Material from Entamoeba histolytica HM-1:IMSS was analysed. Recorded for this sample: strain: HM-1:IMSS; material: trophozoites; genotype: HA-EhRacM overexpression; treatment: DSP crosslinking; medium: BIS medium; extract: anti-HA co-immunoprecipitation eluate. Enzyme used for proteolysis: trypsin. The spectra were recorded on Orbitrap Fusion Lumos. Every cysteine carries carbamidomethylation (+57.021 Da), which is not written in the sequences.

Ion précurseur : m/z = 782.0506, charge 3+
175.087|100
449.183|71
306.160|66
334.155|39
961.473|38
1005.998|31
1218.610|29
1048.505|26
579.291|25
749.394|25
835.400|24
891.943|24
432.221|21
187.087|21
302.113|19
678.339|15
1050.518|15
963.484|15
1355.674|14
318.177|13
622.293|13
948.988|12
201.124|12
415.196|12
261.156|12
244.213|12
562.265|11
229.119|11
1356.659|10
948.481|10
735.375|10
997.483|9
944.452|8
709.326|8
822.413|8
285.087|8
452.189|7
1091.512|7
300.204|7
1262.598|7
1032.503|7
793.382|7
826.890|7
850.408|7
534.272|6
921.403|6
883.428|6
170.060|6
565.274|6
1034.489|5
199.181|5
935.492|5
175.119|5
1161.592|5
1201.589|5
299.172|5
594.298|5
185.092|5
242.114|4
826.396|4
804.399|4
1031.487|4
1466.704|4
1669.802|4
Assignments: b3 at 449.183 | a2 at 306.160 | b2 at 334.155 | y9 at 961.473 | y19^2 at 1005.998 | y12 at 1218.610 | y10 at 1048.505 | y5 at 579.291 | y7 at 749.394 | y16^2 at 835.400 | y17^2 at 891.943 | y4 at 432.221 | WD internal at 302.113 | y13^2 at 678.339 | y13 at 1355.674 | y3 at 318.177 | y18^2 iso1 at 948.988 | LS internal at 201.124 | y4-NH3 at 415.196 | y2 at 261.156 | b4 at 562.265 | DI internal at 229.119 | y18^2 at 948.481 | y19-NH3^2 at 997.483 | y9-NH3 at 944.452 | GQEH internal at 452.189 | b15^2 at 826.890 | a4 at 534.272 | b16^2 at 883.428 | y11 at 1161.592 | y12-NH3 at 1201.589 | IGQ internal at 299.172 | SP internal at 185.092 | y16-H2O^2 at 826.396 | y10-NH3 at 1031.487 | y14-H2O at 1466.704 | y16 at 1669.802
ID: FWDIIGQEHGLSPDGIFNGNK (99%)
Modifications: none | Elemental formula: C107H154N28O32 | Calculated monoisotopic mass: 2343.1284 Da | Error: +0.7 ppm | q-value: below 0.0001 | Source protein: Tubulin beta chain (EHI_049920, C4LUJ0) | Residues: 20-40 | Order taken from the database: F1-W2, G6-E8, P13-D14, N20-K21